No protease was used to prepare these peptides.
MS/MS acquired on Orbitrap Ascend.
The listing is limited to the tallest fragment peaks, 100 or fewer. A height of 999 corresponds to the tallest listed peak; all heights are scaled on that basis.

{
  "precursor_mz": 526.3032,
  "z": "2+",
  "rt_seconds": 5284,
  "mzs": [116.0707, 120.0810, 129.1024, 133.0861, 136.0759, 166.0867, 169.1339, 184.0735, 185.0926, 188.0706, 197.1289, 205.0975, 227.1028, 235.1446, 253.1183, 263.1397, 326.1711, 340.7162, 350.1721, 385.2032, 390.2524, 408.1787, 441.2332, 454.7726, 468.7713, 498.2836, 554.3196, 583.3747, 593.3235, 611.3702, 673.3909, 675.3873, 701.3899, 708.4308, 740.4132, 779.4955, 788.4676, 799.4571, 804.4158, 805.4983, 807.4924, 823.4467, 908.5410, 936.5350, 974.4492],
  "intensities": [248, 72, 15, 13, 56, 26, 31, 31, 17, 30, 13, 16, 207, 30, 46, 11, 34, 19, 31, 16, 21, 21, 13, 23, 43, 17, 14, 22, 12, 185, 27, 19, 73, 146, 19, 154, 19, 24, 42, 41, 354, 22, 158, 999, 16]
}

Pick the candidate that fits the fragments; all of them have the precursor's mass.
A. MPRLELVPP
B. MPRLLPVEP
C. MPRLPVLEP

Candidate B.

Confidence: 0.99
Peak labels:
- 116.0707: y1
- 169.1339: int PV-CO
- 197.1289: int PV
- 227.1028: y2-H2O
- 326.1711: y3-H2O
- 385.2032: b3
- 441.2332: y4
- 468.7713: b8^2+
- 498.2836: b4
- 554.3196: y5
- 583.3747: a5
- 611.3702: b5
- 708.4308: b6
- 779.4955: a7
- 805.4983: y7-H2O
- 807.4924: b7
- 908.5410: a8
- 936.5350: b8